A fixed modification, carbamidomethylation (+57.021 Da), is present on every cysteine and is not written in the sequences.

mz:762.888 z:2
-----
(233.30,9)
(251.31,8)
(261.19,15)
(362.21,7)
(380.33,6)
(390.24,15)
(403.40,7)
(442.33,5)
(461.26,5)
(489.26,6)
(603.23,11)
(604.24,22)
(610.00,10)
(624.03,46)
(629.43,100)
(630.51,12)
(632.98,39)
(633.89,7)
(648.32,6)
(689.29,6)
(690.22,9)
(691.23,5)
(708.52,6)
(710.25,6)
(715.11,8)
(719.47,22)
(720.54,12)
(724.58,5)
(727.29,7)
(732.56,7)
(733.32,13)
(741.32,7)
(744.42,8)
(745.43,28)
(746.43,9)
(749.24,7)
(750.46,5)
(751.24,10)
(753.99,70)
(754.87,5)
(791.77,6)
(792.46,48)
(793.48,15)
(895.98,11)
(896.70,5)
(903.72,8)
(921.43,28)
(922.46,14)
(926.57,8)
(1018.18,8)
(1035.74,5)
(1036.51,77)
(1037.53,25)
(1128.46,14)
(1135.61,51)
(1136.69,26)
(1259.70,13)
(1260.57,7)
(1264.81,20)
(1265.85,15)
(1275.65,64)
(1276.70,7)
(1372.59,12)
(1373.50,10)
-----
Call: FLEVDEYPEHIK[+6.0201] [very high, 99%]
Modified residues: a heavy SILAC label on K12 | Calculated monoisotopic mass: 1523.7603 Da | Intensity explained: 67% | Cleavages seen: 10 of 11 | Protein match: Ubiquitin carboxyl-terminal hydrolase 47 (Usp47, Q8BY87) | Location: 572-583 | Protein's organism: Mus musculus | Measured neutral mass: 1523.761 Da | Residues the ladder does not order: P8-E9
Fragment ions:
m/z 403.40: y3
m/z 629.43: y5
m/z 792.46: y6
m/z 921.43: y7
m/z 1036.51: y8
m/z 1135.61: y9
m/z 1264.81: y10
m/z 632.98: y10^2
m/z 689.29: y11^2
m/z 261.19: b2
m/z 390.24: b3
m/z 489.26: b4
m/z 604.24: b5
m/z 733.32: b6
m/z 1259.70: b10
m/z 1372.59: b11
m/z 624.03: y10-18^2
m/z 233.30: a2
m/z 362.21: a3
m/z 753.99: precursor-18^2
m/z 630.51: y5 M+1
m/z 793.48: y6 M+1
m/z 922.46: y7 M+1
m/z 1037.53: y8 M+1
m/z 1136.69: y9 M+1
m/z 1260.57: b10 M+1
m/z 1265.85: y10 M+1
m/z 1373.50: b11 M+1

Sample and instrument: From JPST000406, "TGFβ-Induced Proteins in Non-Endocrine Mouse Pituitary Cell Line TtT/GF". The sample material stems from Mus musculus. Sample details: strain: TtT/GF; material: cultured cells; silac mix: vehicle (light) and TGFβ (heavy); fraction: fraction 4. Enzyme: trypsin. Spectra were acquired on LTQ Orbitrap. MS2 resolution: low (0.5 m/z tolerance).